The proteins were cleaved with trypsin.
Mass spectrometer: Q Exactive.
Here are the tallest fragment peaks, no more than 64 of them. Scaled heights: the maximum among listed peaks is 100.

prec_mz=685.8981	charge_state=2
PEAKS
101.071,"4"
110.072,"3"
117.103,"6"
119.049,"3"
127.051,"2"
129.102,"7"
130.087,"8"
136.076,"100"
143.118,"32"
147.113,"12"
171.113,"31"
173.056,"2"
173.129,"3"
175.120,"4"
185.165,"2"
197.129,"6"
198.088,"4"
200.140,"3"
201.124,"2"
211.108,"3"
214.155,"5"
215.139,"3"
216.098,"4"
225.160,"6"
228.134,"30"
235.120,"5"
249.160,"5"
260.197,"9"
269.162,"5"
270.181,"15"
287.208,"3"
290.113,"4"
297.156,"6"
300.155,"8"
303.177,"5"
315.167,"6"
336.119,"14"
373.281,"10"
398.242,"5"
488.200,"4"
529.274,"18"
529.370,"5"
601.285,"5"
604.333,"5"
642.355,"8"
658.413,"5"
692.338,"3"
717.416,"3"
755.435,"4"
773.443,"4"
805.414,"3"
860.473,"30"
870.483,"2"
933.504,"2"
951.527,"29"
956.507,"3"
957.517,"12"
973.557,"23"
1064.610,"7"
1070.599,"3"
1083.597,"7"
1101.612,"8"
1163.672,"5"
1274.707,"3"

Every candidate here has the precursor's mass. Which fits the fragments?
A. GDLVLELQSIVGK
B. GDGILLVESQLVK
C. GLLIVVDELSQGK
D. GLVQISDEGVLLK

The answer is GLVQISDEGVLLK, option D. Matched ions (b and y): 2 for A, 2 for B, 2 for C and 12 for D.

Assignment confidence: very high
Peak annotations:
| m/z | ion |
|---|---|
| 101.071 | Imm-Q |
| 129.102 | y1-H2O |
| 130.087 | y1-NH3 |
| 143.118 | a2 |
| 147.113 | y1 |
| 171.113 | b2 |
| 260.197 | y2 |
| 270.181 | b3 |
| 373.281 | y3 |
| 398.242 | b4 |
| 529.370 | y5 |
| 658.413 | y6 |
| 755.435 | y7-H2O |
| 773.443 | y7 |
| 860.473 | y8 |
| 973.557 | y9 |
| 1083.597 | y10-H2O |
| 1101.612 | y10 |